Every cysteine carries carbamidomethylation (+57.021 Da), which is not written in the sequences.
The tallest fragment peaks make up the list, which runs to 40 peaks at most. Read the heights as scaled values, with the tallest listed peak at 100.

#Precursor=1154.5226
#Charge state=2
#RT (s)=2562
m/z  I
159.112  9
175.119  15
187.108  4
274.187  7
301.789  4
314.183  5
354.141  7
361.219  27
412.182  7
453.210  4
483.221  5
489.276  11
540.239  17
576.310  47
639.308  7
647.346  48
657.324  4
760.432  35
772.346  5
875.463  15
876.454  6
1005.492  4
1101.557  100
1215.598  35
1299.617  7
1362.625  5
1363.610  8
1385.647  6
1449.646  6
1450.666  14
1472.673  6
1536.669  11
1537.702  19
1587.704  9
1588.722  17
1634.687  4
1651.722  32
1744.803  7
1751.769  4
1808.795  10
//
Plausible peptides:
1. SVEGGAGVDSSM[Oxidation]NPEDLASQSVR: 0.99
Mods: oxidation on M12; Protein match: Septin-type G domain-containing protein (SMACR_06002, A0A8S8ZEW2); Position in protein: 294-316; Organism: Sordaria macrospora; Observed mass: 2307.031 Da
Peak identities:
* 1101.56 = y10+
* 647.35 = y6+
* 576.31 = y5+
* 760.43 = y7+
* 1215.60 = y11+
* 1651.72 = y15+
* 361.22 = y3+
* 540.24 = b7-H2O+
* 175.12 = y1+
* 875.46 = y8+
* 489.28 = y4+
* 159.11 = a2+
* 412.18 = b5-H2O+
* 274.19 = y2+
* 639.31 = b8-H2O+
* 1449.65 = y13+
* 772.35 = b9+
* 1362.63 = y12+
* 483.22 = b6-H2O+
* 187.11 = b2+
* 1634.69 = y15-NH3+
* 657.32 = b8+

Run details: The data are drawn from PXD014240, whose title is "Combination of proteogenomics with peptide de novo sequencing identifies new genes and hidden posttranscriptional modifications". Taxonomy: Sordaria macrospora. Conditions of this sample: strain: R19027 (wild type); genotype: wild type; genome: PRJNA391581; material: mycelium; time: 7 days; medium: BMM liquid medium; method: trypsin digestion, pH 8. The peptides come from proteins digested with trypsin.